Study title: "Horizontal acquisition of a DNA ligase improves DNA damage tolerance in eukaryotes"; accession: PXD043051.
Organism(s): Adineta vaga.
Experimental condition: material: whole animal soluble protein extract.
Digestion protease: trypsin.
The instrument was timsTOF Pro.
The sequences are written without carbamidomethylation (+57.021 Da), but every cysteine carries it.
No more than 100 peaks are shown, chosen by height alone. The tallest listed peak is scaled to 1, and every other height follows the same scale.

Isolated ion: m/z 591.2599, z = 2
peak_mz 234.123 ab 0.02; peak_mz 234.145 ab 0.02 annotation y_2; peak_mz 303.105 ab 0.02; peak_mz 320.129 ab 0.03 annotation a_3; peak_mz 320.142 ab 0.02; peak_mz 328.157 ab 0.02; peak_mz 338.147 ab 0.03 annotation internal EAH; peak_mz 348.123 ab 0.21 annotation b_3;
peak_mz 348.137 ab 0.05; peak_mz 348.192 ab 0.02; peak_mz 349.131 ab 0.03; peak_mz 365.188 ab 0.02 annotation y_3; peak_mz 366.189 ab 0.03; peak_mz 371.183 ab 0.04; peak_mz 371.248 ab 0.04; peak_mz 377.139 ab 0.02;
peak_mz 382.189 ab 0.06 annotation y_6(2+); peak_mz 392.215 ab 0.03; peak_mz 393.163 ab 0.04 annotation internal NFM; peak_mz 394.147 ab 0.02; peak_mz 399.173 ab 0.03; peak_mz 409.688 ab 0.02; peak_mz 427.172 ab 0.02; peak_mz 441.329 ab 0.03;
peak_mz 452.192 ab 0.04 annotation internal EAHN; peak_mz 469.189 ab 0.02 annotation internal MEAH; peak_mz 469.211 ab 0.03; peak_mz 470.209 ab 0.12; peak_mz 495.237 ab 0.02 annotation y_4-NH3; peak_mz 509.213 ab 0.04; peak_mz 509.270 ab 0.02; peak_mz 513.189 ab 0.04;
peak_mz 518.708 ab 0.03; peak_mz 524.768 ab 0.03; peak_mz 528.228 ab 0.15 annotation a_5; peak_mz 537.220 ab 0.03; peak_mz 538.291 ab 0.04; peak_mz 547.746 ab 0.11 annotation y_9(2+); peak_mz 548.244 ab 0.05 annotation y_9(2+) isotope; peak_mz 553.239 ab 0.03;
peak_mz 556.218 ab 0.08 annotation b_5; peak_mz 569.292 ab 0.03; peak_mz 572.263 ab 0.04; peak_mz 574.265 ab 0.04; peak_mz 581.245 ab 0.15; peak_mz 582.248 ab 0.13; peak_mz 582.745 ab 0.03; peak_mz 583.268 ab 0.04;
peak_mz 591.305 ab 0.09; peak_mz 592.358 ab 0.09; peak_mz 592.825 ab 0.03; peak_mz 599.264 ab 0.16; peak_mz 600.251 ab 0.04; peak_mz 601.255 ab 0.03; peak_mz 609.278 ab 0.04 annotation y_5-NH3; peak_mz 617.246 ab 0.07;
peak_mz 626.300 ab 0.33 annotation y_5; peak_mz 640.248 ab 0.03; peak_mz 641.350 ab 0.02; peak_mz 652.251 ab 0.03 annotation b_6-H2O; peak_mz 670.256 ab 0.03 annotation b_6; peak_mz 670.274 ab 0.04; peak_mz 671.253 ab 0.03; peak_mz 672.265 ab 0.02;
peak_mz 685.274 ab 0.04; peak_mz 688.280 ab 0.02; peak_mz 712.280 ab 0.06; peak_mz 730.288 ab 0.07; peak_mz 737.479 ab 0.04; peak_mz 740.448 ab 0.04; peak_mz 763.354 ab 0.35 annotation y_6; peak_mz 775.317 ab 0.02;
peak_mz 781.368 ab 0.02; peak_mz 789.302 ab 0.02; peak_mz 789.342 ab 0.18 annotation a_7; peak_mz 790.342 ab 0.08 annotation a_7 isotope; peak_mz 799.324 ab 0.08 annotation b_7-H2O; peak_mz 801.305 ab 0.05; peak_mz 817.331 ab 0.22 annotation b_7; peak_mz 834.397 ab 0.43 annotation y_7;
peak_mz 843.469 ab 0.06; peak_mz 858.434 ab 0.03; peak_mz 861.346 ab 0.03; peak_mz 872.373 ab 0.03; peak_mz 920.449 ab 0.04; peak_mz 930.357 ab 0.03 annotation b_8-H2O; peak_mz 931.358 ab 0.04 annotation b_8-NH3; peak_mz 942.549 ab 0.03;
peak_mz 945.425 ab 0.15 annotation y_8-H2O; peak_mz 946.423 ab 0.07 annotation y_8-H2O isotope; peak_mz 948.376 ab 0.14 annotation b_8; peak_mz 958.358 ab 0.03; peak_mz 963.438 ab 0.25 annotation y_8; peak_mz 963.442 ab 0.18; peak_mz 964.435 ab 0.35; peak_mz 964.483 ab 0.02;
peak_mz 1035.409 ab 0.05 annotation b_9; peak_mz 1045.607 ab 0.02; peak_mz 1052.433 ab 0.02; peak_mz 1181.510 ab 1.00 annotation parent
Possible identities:
- SMEAHNFMSK	0.99
Modified residues: none | Calculated monoisotopic mass: 1180.5005 Da | Error: +4.0 ppm | Intensity explained: 58% | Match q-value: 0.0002 | Observed mass: 1180.505 Da | Stretches of unproven order: none